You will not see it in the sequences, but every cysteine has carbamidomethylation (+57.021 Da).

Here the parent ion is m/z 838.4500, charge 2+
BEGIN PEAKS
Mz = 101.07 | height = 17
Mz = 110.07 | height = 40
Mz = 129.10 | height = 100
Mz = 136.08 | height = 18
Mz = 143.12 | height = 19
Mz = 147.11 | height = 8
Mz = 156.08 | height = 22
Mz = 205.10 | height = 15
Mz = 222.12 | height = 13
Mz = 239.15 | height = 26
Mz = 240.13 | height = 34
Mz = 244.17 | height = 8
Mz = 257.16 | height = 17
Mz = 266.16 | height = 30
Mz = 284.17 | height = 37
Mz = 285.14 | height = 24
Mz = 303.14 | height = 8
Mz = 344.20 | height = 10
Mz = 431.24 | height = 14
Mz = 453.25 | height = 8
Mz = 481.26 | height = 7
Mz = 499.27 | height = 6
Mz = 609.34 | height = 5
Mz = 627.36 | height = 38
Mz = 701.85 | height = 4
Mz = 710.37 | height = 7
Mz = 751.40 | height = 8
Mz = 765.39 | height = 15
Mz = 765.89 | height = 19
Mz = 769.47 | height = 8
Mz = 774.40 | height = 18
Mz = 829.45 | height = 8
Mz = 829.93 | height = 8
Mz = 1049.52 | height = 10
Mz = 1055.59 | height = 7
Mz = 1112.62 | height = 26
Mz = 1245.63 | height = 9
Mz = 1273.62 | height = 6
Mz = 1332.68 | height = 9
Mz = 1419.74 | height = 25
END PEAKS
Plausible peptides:
  KQSGYGGQTK(me)PVFHK (90%)
Source protein: 60S ribosomal protein L44 (NCU00706, Q7RVK8); Protein's organism: Neurospora crassa; Residues the ladder does not order: G4-Y5, G7-T9, P11-V12
Fragment ions: 147.11 [y1], 284.17 [y2], 431.24 [y3], 627.36 [y5], 769.47 [y6], 1055.59 [y9], 1112.62 [y10], 1419.74 [y13], 710.37 [y13^2], 774.40 [y14^2], 257.16 [b2], 344.20 [b3], 765.39 [b14^2], 129.10 [y1-H2O], 266.16 [y2-H2O], 701.85 [y13-NH3^2], 765.89 [y14-NH3^2], 239.15 [b2-H2O], 240.13 [b2-NH3], 829.45 [p-H2O^2], 829.93 [p-NH3^2], 244.17 [internal-TK(me)], 285.14 [internal-FH], 481.26 [internal-PVFH], 101.07 [imm Q], 110.07 [imm H], 136.08 [imm Y]

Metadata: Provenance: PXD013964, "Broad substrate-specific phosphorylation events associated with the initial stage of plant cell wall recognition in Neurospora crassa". Species sampled: Neurospora crassa. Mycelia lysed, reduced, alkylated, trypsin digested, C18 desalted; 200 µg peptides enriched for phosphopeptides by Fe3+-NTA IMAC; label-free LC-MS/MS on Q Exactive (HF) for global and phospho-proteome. The sample: strain: FGSC 2489; genotype: wild type; medium: Vogel's salts, pre-grown on 2% sucrose; treatment: D-galacturonic acid + L-rhamnose; dose: 1 mM each; time: 2 minute. Peptides were produced with trypsin as the protease.